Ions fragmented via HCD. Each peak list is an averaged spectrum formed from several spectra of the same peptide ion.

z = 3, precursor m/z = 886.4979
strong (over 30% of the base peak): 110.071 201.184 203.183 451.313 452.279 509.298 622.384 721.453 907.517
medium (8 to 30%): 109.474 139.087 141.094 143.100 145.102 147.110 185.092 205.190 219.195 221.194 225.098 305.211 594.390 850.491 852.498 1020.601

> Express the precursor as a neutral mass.
It is 2656.472 Da, since (m/z − 1.00728) × 3 gives that value.

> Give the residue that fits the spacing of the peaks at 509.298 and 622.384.
Between the peaks lies a gap of 113.086, matching leucine or isoleucine (L/I), for which the residue mass is 113.084.

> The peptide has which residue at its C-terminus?
That is lysine (K).

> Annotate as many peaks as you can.
m/z 110.07: H immonium
m/z 225.10: internal HS
m/z 305.21: whole tag
m/z 451.31: y1
m/z 452.28: b1
m/z 509.30: b2
m/z 594.39: a3
m/z 622.38: b3
m/z 721.45: b4
m/z 850.49: b5
m/z 852.50: y5
m/z 907.52: b6
m/z 1020.60: b7

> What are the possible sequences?
[+304.2054]-FGIVEGLM[+15.9949]TTVHSITATQK[+304.2054] - near certain